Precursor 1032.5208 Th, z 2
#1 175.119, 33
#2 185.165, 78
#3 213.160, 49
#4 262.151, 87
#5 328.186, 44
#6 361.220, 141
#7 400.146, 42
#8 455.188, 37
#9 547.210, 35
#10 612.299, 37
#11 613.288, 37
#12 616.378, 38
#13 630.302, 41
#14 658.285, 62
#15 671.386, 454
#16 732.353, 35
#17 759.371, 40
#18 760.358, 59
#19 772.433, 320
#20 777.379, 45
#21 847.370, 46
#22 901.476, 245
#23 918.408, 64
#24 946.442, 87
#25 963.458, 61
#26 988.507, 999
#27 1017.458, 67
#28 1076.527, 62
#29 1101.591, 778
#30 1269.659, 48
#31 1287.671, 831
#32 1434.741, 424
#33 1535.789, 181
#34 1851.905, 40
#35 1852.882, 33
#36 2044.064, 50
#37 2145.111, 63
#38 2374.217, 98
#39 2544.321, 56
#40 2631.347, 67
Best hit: VLDSNTFWLSETPNVVSR
ID confidence: 0.99
Could also be: none
PTMs: none
Elemental formula: C92H142N24O30
Calculated mass: 2063.0324 Da
Matched intensity: 84%
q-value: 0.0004
Source protein: Endonuclease/exonuclease/phosphatase domain-containing protein (SAMN05444388_101369, A0A1M5GEH1)
Protein positions: 110-127
Observed mass: 2063.027 Da
Explained peaks: y9 988.507, y11 1287.671, y10 1101.591, y6 671.386, y12 1434.741, y7 772.433, y8 901.476, y13 1535.789, y3 361.220, y2 262.151, a2 185.165, b8 963.458, b7-NH3 760.358, b2 213.160, y11-H2O 1269.659, b7 777.379, b3 328.186, y16 1851.905, b7-H2O 759.371, b6-NH3 613.288, b6-H2O 612.299, y1 175.119

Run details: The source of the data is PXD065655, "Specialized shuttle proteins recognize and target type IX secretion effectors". Sample source (organism): Flavobacterium johnsoniae. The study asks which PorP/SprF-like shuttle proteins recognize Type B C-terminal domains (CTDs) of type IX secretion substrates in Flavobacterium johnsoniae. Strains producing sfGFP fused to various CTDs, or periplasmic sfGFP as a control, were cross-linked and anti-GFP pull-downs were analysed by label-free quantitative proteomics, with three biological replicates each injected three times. Digest: trypsin. Instrument used: Q Exactive Plus. Charge deconvolution was applied to those fragments whose charge was readable.